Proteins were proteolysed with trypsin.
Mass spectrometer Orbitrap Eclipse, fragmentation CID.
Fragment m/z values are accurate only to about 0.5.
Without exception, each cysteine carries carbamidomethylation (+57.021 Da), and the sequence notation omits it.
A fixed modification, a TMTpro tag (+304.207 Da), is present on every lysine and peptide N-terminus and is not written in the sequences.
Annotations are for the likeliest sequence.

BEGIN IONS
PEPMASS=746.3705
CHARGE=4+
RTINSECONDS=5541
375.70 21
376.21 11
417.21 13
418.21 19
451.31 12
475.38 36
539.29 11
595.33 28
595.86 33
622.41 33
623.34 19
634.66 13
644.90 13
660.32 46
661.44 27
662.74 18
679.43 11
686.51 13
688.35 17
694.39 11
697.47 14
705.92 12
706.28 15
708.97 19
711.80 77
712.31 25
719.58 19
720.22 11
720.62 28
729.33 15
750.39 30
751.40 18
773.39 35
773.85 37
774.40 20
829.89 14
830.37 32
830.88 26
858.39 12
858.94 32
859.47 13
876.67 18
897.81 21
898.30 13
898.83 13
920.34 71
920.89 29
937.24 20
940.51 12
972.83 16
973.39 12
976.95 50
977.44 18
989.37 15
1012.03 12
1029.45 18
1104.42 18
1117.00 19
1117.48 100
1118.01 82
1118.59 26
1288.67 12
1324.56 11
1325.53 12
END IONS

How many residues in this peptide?
Residues: 23.

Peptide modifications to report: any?
None to report.

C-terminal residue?
R (arginine).

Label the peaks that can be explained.
  417.21 y3
  418.21 b1
  475.38 b2
  622.41 b3
  660.32 y5
  662.74 y11^2
  719.58 y12^2
  750.39 b4
  751.40 b4 iso1
  773.85 b11^2
  830.37 b12^2
  858.94 b13^2
  897.81 y15^2
  989.37 y8
  1104.42 y9
  1117.48 y19^2
  1288.67 b9
  1324.56 y11

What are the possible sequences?
LGFQPDQVVQEIGYDDDVDQELR (99%)

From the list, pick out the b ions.
b1, b2, b3, b4, b9, b11, b12 and b13.

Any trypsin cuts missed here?
Zero.